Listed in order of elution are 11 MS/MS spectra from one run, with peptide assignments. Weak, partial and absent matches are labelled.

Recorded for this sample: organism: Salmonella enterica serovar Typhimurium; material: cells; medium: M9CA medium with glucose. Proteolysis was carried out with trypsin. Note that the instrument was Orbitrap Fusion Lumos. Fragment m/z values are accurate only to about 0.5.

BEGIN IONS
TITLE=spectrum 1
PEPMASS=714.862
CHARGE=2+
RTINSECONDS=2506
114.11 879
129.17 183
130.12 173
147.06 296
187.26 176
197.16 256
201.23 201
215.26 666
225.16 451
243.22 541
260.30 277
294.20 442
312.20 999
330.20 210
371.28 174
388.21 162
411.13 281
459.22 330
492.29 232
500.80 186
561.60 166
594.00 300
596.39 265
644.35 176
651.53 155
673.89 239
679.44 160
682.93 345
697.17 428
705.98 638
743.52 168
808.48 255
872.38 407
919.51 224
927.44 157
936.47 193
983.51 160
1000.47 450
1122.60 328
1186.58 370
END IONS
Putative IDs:
  [Acetyl]-VTSVQEM[Oxidation]HAQIK | 0.85
  none of these | 0.15
Assignments: 114.11 (a1) | 129.17 (y1-H2O) | 147.06 (y1) | 215.26 (a2) | 225.16 (b2-H2O) | 243.22 (b2) | 260.30 (y2) | 312.20 (b3-H2O) | 330.20 (b3) | 371.28 (y3-NH3) | 388.21 (y3) | 411.13 (b4-H2O) | 459.22 (y4) | 500.80 (y8++) | 594.00 (y10++) | 596.39 (y5) | 644.35 (y11++) | 705.98 (p-H2O++) | 743.52 (y6) | 872.38 (y7) | 983.51 (y8-NH3) | 1000.47 (y8) | 1186.58 (y10)

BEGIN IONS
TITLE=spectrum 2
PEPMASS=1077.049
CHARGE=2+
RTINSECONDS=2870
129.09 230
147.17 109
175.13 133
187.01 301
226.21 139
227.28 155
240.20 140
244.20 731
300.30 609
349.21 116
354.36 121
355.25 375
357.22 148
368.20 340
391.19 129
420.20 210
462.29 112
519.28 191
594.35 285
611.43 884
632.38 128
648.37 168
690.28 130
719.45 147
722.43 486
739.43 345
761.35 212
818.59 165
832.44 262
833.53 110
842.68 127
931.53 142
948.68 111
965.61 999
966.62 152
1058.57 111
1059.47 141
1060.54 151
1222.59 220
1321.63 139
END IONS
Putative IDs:
  GEILGGM[Dioxidation]AAVEQPEKPAAQPK | 0.85
  none of these | 0.15
Assignments: 129.09 (y1-H2O) | 147.17 (y1) | 187.01 (b2) | 226.21 (y2-H2O) | 227.28 (y2-NH3) | 244.20 (y2) | 300.30 (b3) | 355.25 (y3-NH3) | 594.35 (y6-NH3) | 611.43 (y6) | 690.28 (b7) | 722.43 (y7-NH3) | 739.43 (y7) | 761.35 (b8) | 832.44 (b9) | 833.53 (b9 M+1) | 842.68 (y16++) | 931.53 (b10) | 965.61 (y9) | 966.62 (y9 M+1) | 1060.54 (b11) | 1222.59 (y11) | 1321.63 (y12)

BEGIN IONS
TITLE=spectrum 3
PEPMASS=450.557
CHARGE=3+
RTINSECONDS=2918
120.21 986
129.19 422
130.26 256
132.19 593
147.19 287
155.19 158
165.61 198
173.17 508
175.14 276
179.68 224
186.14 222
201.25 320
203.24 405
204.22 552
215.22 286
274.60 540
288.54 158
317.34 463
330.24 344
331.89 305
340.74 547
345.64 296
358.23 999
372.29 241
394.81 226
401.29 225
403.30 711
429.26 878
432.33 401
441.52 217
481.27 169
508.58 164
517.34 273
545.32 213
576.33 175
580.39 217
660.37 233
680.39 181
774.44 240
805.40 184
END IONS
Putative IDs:
  [Delta:H(2)C(2)]-HGHAFNDLDLGK | 0.85
  none of these | 0.15
Assignments: 120.21 (immonium F) | 129.19 (y1-H2O) | 147.19 (y1) | 179.68 (b3++) | 186.14 (y2-H2O) | 204.22 (y2) | 215.22 (b4++) | 317.34 (y3) | 330.24 (a3) | 358.23 (b3) | 401.29 (a4) | 403.30 (b7++) | 429.26 (b4) | 432.33 (y4) | 517.34 (b9++) | 545.32 (y5) | 576.33 (b5) | 660.37 (y6) | 774.44 (y7) | 805.40 (b7)

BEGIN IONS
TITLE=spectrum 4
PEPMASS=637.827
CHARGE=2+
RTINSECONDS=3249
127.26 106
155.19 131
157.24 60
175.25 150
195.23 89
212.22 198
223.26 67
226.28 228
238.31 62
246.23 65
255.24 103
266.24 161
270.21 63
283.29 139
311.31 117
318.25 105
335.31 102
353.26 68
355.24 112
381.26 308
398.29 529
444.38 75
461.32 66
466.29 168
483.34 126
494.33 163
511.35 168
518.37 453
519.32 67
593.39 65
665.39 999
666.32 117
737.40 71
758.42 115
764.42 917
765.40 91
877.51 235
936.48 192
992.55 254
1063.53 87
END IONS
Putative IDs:
  [Delta:H(2)C(2)]-QGADIVFGSAQR | 0.85
  none of these | 0.15
Assignments: 127.26 (a1) | 155.19 (b1) | 157.24 (y1-H2O) | 175.25 (y1) | 195.23 (b2-NH3) | 212.22 (b2) | 255.24 (a3) | 266.24 (b3-NH3) | 283.29 (b3) | 381.26 (b4-NH3) | 398.29 (b4) | 444.38 (y4-NH3) | 461.32 (y4) | 483.34 (a5) | 494.33 (b5-NH3) | 511.35 (b5) | 518.37 (y5) | 519.32 (y5 M+1) | 593.39 (b6-NH3) | 665.39 (y6) | 666.32 (y6 M+1) | 764.42 (y7) | 765.40 (y7 M+1) | 877.51 (y8) | 992.55 (y9) | 1063.53 (y10)

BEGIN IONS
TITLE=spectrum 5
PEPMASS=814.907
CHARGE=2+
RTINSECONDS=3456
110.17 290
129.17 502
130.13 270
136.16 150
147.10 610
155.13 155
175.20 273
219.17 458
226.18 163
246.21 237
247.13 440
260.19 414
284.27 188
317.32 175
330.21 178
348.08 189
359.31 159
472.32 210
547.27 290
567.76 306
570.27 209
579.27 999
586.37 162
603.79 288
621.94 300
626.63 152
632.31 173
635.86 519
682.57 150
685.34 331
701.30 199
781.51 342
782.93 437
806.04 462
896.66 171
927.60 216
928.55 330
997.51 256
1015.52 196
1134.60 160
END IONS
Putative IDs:
  M[Oxidation]VTFHTN[Deamidated]HGDIVIK | 0.95
Assignments: 110.17 (immonium H) | 129.17 (y1-H2O) | 147.10 (y1) | 219.17 (a2) | 247.13 (b2) | 260.19 (y2) | 330.21 (b3-H2O) | 348.08 (b3) | 359.31 (y3) | 472.32 (y4) | 567.76 (y10++) | 570.27 (y5-NH3 or b10-H2O++) | 579.27 (b10++) | 632.31 (b5) | 635.86 (b11++) | 685.34 (b12++) | 781.51 (y7) | 806.04 (p-H2O++) | 896.66 (y8) | 997.51 (y9) | 1134.60 (y10)

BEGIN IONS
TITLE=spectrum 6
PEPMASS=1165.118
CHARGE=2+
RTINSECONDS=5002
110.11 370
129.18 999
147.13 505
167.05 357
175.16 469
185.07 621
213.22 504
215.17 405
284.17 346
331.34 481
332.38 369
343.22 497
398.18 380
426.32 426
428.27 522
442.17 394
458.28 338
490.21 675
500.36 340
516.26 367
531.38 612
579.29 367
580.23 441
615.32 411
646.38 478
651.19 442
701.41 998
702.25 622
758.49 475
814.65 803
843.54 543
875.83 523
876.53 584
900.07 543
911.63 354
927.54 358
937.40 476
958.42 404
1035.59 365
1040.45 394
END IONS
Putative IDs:
  DSASFAPLHNPAH[Carbamidomethyl]LIGIAEALK | 0.65
  none of these | 0.35
Assignments: 110.11 (immonium H) | 129.18 (y1-H2O) | 147.13 (y1) | 175.16 (a2) | 185.07 (b2-H2O) | 331.34 (y3) | 343.22 (b4-H2O) | 490.21 (b5-H2O) | 531.38 (y5) | 579.29 (b6) | 701.41 (y7) | 814.65 (y8) | 911.63 (y17++) | 927.54 (y9) | 1040.45 (b10)

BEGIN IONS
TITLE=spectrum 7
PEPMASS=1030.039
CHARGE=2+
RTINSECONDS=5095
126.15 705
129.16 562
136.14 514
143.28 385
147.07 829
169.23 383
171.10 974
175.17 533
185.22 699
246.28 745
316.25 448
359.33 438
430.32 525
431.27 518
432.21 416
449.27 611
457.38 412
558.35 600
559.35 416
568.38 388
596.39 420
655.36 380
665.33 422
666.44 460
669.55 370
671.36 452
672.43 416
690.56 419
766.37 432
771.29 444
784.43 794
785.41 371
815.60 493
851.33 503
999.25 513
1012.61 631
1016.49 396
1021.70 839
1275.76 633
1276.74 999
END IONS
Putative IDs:
  [Acetyl]-KYDFSTPYTVSGIQALVK | 0.90
Assignments: 129.16 (y1-H2O) | 136.14 (immonium Y) | 143.28 (a1) | 147.07 (y1) | 171.10 (b1) | 246.28 (y2) | 316.25 (b2-H2O) | 359.33 (y3) | 430.32 (y4) | 449.27 (b3) | 558.35 (y5) | 596.39 (b4) | 655.36 (a5) | 665.33 (b5-H2O) | 671.36 (y6) | 766.37 (b6-H2O) | 784.43 (b6) | 785.41 (b6 M+1) | 815.60 (y8) | 1016.49 (a8) | 1275.76 (y12)

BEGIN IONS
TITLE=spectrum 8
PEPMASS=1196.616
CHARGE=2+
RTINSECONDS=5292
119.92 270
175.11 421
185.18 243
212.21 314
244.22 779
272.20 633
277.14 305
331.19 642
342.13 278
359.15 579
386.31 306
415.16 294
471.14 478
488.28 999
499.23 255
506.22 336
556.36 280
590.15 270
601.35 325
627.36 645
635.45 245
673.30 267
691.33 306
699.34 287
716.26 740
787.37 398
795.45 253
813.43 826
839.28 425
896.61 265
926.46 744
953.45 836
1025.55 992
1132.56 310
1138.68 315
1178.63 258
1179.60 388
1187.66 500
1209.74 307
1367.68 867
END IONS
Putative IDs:
  [Delta:H(2)C(2)]-QGFELDATHGTAIVLGEAGINPR | 0.90
Assignments: 119.92 (immonium F) | 175.11 (y1) | 212.21 (b2) | 272.20 (y2) | 331.19 (a3) | 342.13 (b3-NH3) | 359.15 (b3) | 386.31 (y3) | 471.14 (b4-NH3) | 488.28 (b4) | 499.23 (y4) | 556.36 (y5) | 601.35 (b5) | 627.36 (y6) | 699.34 (b6-NH3) | 716.26 (b6) | 787.37 (b7) | 795.45 (y8-H2O) | 813.43 (y8) | 839.28 (y17++) | 896.61 (y18++) | 926.46 (y9) | 1025.55 (y10) | 1138.68 (y11) | 1187.66 (p-H2O++) | 1209.74 (y12) | 1367.68 (y14 or b13)

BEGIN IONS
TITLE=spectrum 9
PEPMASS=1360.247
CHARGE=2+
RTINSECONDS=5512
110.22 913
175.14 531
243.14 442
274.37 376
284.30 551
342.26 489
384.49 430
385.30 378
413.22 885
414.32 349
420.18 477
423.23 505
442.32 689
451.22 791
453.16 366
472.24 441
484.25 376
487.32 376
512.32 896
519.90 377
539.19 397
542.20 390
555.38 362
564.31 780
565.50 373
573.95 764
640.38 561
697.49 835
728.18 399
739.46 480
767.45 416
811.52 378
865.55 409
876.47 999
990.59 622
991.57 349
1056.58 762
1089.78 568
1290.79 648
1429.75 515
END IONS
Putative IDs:
  AVLEVAGVHNVLAK[Formyl]AYGSTNPINVVR | 0.90
Assignments: 110.22 (immonium H) | 175.14 (y1) | 274.37 (y2) | 284.30 (b3) | 413.22 (b4) | 414.32 (b4 M+1) | 487.32 (y4) | 512.32 (b5) | 555.38 (a6) | 640.38 (b7) | 697.49 (y6) | 739.46 (b8) | 811.52 (y7) | 865.55 (y16++) | 876.47 (b9) | 990.59 (b10) | 991.57 (b10 M+1) | 1056.58 (y10) | 1290.79 (y12) | 1429.75 (b14)

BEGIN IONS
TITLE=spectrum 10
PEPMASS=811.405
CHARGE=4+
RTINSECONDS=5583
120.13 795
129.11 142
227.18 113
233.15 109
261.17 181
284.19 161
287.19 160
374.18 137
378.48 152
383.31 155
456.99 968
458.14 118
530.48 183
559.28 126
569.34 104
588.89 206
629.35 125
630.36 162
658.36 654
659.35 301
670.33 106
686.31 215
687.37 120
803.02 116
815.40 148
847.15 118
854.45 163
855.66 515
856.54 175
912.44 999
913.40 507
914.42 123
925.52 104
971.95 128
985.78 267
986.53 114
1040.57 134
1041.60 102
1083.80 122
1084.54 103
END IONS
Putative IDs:
  [Delta:H(2)C(2)]-DRFNVPVADADLEKLPYITFPEGSEEHK | 0.40
  [Delta:H(2)C(2)]-DRFNVPVADADIEKLPYITFPEGSEEHK | 0.40
  none of these | 0.20
Leucine and isoleucine cannot be told apart here.
Assignments (best match): 120.13 (immonium F) | 129.11 (y1-H2O) | 284.19 (y2) | 378.48 (b6++) | 456.99 (y8++) | 530.48 (y9++) | 559.28 (b4) | 629.35 (y5) | 630.36 (a5) | 658.36 (b5) | 659.35 (b5 M+1) | 670.33 (b12++) | 686.31 (y6) | 687.37 (y6 M+1) | 815.40 (y7) | 854.45 (b7) | 855.66 (b15++) | 912.44 (y8) | 913.40 (y8 M+1) | 925.52 (b8) | 985.78 (b17++) | 1040.57 (b9) | 1041.60 (b9 M+1) | 1083.80 (b19-H2O++)

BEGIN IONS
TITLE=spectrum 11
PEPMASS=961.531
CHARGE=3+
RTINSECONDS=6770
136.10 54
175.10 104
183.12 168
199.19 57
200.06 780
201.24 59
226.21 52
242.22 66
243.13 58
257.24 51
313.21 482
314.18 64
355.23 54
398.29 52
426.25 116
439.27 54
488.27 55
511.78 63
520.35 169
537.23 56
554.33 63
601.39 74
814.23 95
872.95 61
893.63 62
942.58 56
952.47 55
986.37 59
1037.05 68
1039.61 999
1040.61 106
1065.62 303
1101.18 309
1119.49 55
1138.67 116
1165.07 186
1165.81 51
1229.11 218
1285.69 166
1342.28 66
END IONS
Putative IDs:
  AQILQQAGTSVLSQAN[Deamidated]QVPQAM[Oxidation]LSLLR | 0.50
  AQILQQAGTSVLSQANQ[Deamidated]VPQAM[Oxidation]LSLLR | 0.10
  AQILQQAGTSVLSQANQVPQ[Deamidated]AM[Oxidation]LSLLR | 0.10
  AQILQQAGTSVLSQ[Deamidated]ANQVPQAM[Oxidation]LSLLR | 0.10
Assignments (best match): 175.10 (y1) | 183.12 (b2-NH3) | 200.06 (b2) | 313.21 (b3) | 398.29 (a4) | 426.25 (b4) | 488.27 (y4) | 537.23 (b5-NH3) | 554.33 (b5) | 601.39 (y5) | 893.63 (y16++) | 986.37 (y18++) | 1037.05 (y19++) | 1065.62 (y20++) | 1101.18 (y21++) | 1165.07 (y22++) | 1229.11 (y23++) | 1285.69 (y24++) | 1342.28 (y25++)